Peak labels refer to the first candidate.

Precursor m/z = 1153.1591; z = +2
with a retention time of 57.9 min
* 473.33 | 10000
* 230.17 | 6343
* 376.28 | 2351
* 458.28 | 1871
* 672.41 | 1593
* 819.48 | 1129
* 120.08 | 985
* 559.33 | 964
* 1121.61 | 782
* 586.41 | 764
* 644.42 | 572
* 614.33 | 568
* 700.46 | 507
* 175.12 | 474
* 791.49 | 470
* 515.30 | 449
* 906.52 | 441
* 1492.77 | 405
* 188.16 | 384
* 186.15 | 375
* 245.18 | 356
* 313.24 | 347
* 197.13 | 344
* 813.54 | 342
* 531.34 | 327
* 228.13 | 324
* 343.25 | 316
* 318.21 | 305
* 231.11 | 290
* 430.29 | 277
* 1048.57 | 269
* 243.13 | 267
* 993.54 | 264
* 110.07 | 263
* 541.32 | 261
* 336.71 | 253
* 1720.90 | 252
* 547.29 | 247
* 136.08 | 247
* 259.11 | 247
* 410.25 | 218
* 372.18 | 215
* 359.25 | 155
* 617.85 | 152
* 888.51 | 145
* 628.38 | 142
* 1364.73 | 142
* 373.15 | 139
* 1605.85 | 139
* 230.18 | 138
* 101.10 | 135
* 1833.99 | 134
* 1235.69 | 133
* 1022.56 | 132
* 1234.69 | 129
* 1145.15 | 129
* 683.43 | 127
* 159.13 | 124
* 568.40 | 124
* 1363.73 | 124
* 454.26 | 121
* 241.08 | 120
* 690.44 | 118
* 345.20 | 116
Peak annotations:
ion	m/z
y(1) +K[+229.1629]	376.28
y(2) +P	473.33
y(3) +L	586.41
y(4) +N	700.46
y(5) +L	813.54
b(1) +[+229.1629]-K[+100.0160]	458.28
b(2) +T	559.33
b(3) +L	672.41
b(4) +F	819.48
b(5) +S	906.52
b(6) +S	993.54
b(7) +Q	1121.61
b(8) +I	1234.69
b(8)^2+	617.85
b(9) +E	1363.73
b(10) +E	1492.77
b(11) +L	1605.85
y(1)-17	359.25
y(3)-18	568.40
y(4)-17	683.43
b(2)-18	541.32
b(5)-18	888.51
a(1)	430.29
a(2)	531.34
a(3)	644.42
a(4)	791.49
int LN	228.13
int IE	243.13
int IEE	372.18
imm. F	120.08
whole tag	230.17
b(8) 13C	1235.69
b(9) 13C	1364.73
Shortlist:
* [+229.1629]-K[+100.0160]TLFSSQIEELNLPK[+229.1629]	90%
Modified residues: a TMT 6/10/11-plex tag on the N-terminus, succinylation on K1 and a TMT 6/10/11-plex tag on K15
Formula: C99[13C]8H175N21[15N]2O32
Calculated monoisotopic mass: 2304.2983 Da
Precursor mass error: +2.3 ppm
Explained intensity: 81%
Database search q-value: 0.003
Protein: Serine (or cysteine) peptidase inhibitor, clade A, member 3K (Serpina3k, A0A0R4J0I1)
Location: 300-314
Species: Mus musculus

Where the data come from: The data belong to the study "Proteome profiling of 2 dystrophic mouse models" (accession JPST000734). The sample material stems from Mus musculus. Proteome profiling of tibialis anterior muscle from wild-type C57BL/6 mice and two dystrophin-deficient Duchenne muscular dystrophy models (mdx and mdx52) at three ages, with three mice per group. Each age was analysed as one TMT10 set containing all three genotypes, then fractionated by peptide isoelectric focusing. The sample: strain: C57BL/6 background; material: tibialis anterior muscle; health: mixed: healthy and Duchenne muscular dystrophy models; time: 16 weeks of age; multiplexed genotypes: wild type, mdx, mdx52 (3 mice each); fraction: IEF fraction 34. Digestion was done with trypsin. Mass spectrometer: Q Exactive. Fragmentation method: HCD.